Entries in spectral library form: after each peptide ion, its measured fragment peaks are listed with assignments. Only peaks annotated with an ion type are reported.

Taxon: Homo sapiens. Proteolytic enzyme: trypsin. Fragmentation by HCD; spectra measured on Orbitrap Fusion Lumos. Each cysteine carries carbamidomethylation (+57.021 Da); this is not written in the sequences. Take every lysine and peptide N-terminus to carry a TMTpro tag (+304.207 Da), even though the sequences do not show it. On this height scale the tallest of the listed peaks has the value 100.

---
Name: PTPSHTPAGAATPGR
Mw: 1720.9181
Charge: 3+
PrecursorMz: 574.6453
mz: [141.102, 169.097, 175.118, 305.213, 312.165, 329.192, 399.216, 403.727, 412.733, 454.252, 463.255, 503.314, 568.643, 629.334, 659.406, 669.388, 687.398, 700.371, 797.423, 898.471]
intensity: [5.1, 9.1, 7.5, 9.4, 11.0, 7.3, 7.0, 7.3, 11.6, 5.4, 17.4, 29.3, 24.9, 23.1, 7.0, 15.1, 40.6, 18.4, 100.0, 13.0]
annotation: ["int. PA-CO", "int. PA", "y1", "tag ion", "y3-NH3", "y3", "y9++", "b5-H2O++", "b5++", "b6-H2O++", "b6++", "b2", "p-H2O+++", "y7", "a4", "b4-H2O", "b4", "y8", "y9", "y10"]
Chance of being right: 99%